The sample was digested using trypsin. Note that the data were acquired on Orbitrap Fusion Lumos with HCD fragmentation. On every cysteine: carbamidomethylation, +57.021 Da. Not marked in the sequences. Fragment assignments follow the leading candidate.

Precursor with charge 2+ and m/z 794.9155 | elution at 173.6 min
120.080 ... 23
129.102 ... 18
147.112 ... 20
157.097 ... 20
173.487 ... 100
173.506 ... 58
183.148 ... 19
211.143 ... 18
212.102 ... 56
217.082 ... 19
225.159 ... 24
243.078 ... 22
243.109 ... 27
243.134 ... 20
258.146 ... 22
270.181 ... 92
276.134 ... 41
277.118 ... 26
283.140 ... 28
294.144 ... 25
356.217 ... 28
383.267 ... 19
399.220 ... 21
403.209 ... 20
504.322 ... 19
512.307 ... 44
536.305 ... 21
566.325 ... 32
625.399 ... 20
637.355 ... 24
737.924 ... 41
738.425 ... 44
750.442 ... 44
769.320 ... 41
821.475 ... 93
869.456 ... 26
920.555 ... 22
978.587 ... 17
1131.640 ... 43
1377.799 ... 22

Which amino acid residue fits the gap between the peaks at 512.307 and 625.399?
Difference 113.092, in line with leucine or isoleucine (L/I) (residue mass 113.084).

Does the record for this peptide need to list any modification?
Nope.

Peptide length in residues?
14 amino acid residues.

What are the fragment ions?
120.080 = Imm-F | 129.102 = a2 | 157.097 = b2 | 270.181 = b3 | 276.134 = y2-18 | 277.118 = y2-17 | 294.144 = y2 | 356.217 = internal-LLE | 383.267 = b4 | 512.307 = b5 | 625.399 = b6 | 869.456 = b8

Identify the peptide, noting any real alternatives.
{"GVLLEIEDLQANQF": "99%"}

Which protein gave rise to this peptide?
Ras GTPase-activating-like protein IQGAP1 (Iqgap1, Q9JKF1), residues 1572 to 1585.

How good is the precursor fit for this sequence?
Expected m/z 794.9145; deviation +1.3 ppm.

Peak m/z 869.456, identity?
The annotation at m/z 869.456 is b8, which stands for the first 8 residues (GVLLEIED), charge 1+.

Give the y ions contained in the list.
y2.